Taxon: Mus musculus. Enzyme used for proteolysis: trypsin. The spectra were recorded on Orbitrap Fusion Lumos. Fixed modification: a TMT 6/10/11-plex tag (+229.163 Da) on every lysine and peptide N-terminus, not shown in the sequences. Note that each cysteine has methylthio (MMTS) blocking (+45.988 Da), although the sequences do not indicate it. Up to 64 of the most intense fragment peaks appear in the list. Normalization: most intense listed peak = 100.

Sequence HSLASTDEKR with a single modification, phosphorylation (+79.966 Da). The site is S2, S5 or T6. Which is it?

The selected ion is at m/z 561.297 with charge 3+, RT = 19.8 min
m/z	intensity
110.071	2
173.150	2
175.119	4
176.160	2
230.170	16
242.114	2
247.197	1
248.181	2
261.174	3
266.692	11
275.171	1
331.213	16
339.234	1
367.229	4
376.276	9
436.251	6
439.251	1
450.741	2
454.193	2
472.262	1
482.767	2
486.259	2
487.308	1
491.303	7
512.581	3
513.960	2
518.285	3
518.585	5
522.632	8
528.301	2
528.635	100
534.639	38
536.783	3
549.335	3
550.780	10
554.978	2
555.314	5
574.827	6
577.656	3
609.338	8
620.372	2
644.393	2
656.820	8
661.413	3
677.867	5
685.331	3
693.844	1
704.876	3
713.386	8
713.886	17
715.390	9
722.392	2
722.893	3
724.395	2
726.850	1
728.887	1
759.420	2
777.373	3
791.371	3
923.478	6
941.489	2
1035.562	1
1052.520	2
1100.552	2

The modification must be on S2, not on S5, to fit y6++ at 482.767, y7++ at 518.285 and y8++ at 574.827. y6++ at 482.767, y7++ at 518.285 and y8++ at 574.827 can be matched with the modification on S2, but not with it on T6. Modification site S2, peptide HS[Phospho]LASTDEKR.

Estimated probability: 99%
Fragment annotation: 528.635 = precursor-H3PO4+++ | 230.170 = cleaved tag | 331.213 = y3++ | 266.692 = y2++ | 609.338 = y9-H3PO4++ | 574.827 = y8++ | 923.478 = b7-H3PO4+ | 436.251 = b2-H3PO4+ | 175.119 = y1+ | 367.229 = b1+ | 518.285 = y7++ | 661.413 = y3+ | 549.335 = b3-H3PO4+ | 620.372 = b4-H3PO4+ | 1052.520 = b8-H3PO4+ | 482.767 = y6++ | 759.420 = y4-NH3+ | 644.393 = y3-NH3+ | 110.071 = immonium H | 275.171 = b3-H3PO4++ | 1035.562 = y7+ | 339.234 = a1+ | 487.308 = internal EK | 439.251 = y5++